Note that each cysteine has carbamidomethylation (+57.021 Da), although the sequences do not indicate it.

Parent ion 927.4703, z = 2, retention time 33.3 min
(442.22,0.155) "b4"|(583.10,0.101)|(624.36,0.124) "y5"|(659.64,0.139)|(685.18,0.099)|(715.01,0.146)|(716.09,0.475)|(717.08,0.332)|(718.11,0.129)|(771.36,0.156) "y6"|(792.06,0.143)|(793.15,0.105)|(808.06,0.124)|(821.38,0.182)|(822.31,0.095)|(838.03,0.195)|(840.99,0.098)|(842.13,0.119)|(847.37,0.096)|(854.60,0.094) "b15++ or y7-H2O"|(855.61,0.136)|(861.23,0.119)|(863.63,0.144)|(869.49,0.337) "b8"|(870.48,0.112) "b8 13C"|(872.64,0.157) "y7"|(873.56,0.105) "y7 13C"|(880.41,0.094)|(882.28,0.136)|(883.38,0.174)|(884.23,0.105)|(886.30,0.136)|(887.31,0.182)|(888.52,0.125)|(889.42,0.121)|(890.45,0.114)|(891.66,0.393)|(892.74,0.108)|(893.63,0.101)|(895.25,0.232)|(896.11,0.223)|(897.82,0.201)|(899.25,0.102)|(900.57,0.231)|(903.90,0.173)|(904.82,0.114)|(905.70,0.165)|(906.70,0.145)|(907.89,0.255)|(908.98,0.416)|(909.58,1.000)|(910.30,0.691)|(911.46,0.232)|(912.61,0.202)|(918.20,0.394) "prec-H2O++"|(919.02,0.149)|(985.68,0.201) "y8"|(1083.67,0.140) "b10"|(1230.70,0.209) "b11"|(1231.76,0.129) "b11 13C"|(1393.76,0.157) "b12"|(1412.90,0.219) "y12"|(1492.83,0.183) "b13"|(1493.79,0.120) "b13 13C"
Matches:
* LGRDPTNDLTFYVSQK: 99%
Modified residues: none | Formula: C82H128N22O27 | Calculated monoisotopic mass: 1852.9319 Da | Precursor mass error: -3.2 ppm | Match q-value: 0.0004 | Source protein: ATPase family AAA domain-containing protein 5 (ATAD5, Q96QE3) | Position in protein: 1737-1752 | Protein's organism: Homo sapiens | Observed mass: 1852.926 Da | Order not shown by the fragments: L1-D4, P5-D8, S14-K16

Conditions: Sampled organism(s): Homo sapiens. The sample: strain: HEK293T; material: nuclear extract; treatment: bait Strep-tagII-ATAD5; extract: Strep-Tactin pull-down. The enzyme used for digestion was trypsin. For these measurements the instrument was Orbitrap Fusion Lumos and fragmentation was done by CID. MS2 resolution: low (0.5 m/z tolerance).